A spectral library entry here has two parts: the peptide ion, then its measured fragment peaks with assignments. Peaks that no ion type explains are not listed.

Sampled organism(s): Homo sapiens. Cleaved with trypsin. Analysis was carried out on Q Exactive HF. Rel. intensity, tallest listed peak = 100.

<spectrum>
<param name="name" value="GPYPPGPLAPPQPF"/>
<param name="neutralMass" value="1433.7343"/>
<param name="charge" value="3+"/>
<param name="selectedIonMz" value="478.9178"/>
<masses>120.08 127.09 136.08 155.08 166.09 167.12 195.11 226.12 252.13 263.14 282.18 290.15 323.17 415.20 462.27 488.25 533.31 541.28 569.27 585.30 666.33 779.41 822.45 850.45</masses>
<heights>49 13 14 20 21 3 2 20 5 100 2 2 28 4 14 2 22 18 36 12 3 13 12 40</heights>
<annotation>"immonium F" "a2" "immonium Y" "b2" "y1" "int PP-CO" "int PP" "int PQ" "int PPG" "y2" "int PLA" "a3" "int PPQ" "b4" "int PPGPL" "y4" "int PPGPLA" "a6" "b6" "y5" "b7" "b8" "a9" "b9"</annotation>
</spectrum>
Match probability: 99%